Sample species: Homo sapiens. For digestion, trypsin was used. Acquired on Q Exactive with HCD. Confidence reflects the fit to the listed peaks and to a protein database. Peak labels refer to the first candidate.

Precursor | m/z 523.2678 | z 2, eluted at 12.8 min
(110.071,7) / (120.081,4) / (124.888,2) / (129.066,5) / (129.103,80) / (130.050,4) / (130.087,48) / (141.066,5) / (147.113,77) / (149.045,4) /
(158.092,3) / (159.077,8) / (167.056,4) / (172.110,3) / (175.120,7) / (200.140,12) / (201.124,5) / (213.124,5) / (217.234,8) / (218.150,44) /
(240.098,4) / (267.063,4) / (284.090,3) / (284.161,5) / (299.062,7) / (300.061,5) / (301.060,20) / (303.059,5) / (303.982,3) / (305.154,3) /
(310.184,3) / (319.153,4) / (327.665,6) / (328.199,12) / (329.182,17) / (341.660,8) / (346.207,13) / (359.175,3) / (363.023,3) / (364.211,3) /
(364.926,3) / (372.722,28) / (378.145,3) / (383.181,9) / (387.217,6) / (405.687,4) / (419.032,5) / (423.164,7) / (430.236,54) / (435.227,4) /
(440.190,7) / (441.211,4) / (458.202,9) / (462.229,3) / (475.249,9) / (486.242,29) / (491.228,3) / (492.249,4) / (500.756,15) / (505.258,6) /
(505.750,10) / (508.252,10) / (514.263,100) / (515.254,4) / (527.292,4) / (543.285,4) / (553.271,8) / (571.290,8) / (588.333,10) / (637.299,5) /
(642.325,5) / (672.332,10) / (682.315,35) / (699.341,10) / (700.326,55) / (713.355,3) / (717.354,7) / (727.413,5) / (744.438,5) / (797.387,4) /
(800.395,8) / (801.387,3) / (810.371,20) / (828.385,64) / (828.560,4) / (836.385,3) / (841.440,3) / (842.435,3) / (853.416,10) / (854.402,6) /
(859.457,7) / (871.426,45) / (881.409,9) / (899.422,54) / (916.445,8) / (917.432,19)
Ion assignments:
147.113,y1 +K
218.150,y2 +A
346.207,y3 +Q
475.249,y4 +E
588.333,y5 +L
744.438,y6 +R
372.722,y6^2+
859.457,y7 +D
430.236,y7^2+
458.202,b3 +(cam)-EDR
571.290,b4 +L
700.326,b5 +E
828.385,b6 +Q
899.422,b7 +A
129.103,y1-H2O
130.087,y1-NH3
200.140,y2-H2O
201.124,y2-NH3
328.199,y3-H2O
329.182,y3-NH3
727.413,y6-NH3
364.211,y6-NH3^2+
842.435,y7-NH3
284.090,b2-H2O
440.190,b3-H2O
553.271,b4-H2O
682.315,b5-H2O
341.660,b5-H2O^2+
810.371,b6-H2O
405.687,b6-H2O^2+
881.409,b7-H2O
441.211,b7-H2O^2+
159.077,a1
672.332,a5
800.395,a6
871.426,a7
514.263,precursor-H2O^2+
527.292,int(RLEQ)
ID: (cam)-EDRLEQAK
Estimated confidence: 75%
Other possibilities: E(cam)DRLEQAK - 10%
These differ only in where the modification sits.
Source protein: Stimulator of interferon genes protein (STING1, Q86WV6)
Residues: 282-289
Protein's organism: Homo sapiens
Neutral mass: 1044.521 Da